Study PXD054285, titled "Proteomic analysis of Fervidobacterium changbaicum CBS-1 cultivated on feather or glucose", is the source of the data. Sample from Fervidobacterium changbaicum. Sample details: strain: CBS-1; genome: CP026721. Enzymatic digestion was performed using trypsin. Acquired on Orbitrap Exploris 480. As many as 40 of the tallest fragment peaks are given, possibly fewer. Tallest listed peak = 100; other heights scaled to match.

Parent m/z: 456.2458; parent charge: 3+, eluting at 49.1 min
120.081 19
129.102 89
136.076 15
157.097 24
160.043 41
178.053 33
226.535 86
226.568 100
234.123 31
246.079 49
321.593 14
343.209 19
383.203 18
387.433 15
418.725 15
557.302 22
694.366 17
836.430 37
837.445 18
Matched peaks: y3 343.209; y5 557.302; y6 694.366; y7^2 383.203; y8 836.430; y8^2 418.725; b2 157.097; a2 129.102; F immonium 120.081
Candidate peptides:
  GVNFIAAHVDAPR [99%]
Modified residues: none; Mass error: +0.2 ppm; Bond coverage: 6 of 12